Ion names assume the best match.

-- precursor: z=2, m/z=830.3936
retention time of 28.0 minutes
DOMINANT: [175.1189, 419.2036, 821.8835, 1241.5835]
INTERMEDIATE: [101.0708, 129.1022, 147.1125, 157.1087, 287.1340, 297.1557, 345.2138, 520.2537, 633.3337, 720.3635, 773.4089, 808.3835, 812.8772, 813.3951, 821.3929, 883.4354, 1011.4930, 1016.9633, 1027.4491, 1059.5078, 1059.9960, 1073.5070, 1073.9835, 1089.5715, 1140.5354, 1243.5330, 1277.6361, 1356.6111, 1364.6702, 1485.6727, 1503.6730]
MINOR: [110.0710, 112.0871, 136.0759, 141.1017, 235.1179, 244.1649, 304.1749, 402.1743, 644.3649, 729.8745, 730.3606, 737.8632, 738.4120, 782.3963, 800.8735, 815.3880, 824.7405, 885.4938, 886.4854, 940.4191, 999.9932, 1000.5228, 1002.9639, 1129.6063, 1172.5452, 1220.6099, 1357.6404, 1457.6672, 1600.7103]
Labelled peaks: y1 +R (175.1189); y7 (940.4191); y8 +S (1027.4491); y10 +TI (1241.5835); y12 +FD (1503.6730); b2 +RF (304.1749); b3 +D (419.2036); b4 +T (520.2537); b5 +I (633.3337); b6 +S (720.3635); b7 +Y (883.4354); b8 +Q (1011.4930); b9 +E (1140.5354); b10 +C (1243.5330); b11 +L (1356.6111); b12 +E (1485.6727); y1-18 (157.1087); y2-17 (287.1340); b3-17 (402.1743); a12 (1457.6672); precursor-18^2+ (821.3929); precursor-17^2+ (821.8835); imm. Q (101.0708); imm. R-17 (112.0871); imm. Y (136.0759)
Candidate peptides:
1. RFDTISYQECLER: 0.99
Theoretical neutral mass: 1658.7723 Da | Matched intensity: 63% | Bond coverage: 12 of 12 | Protein match: Uridylate kinase (pyrH, B2UKM0) | Position in protein: 184-196 | Precursor neutral mass: 1658.773 Da | Order taken from the database: none

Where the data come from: Sample source (organism): Akkermansia muciniphila ATCC BAA-835. The study examines how the gut bacterium Akkermansia muciniphila MucT adapts at the proteome level to dietary proanthocyanidins, with attention to iron acquisition and xenosiderophore uptake. Cultures were grown in basal medium with cranberry PACs, grape skin PACs, urolithin A or a vehicle control, in triplicate, and harvested after 12 and 21 hours. Experimental condition: strain: MucT (ATCC BAA-835); material: cells; medium: basal medium; treatment: vehicle control; time: 12 h. Proteolysis was carried out with trypsin. Run on Orbitrap Exploris 480, fragmented with HCD.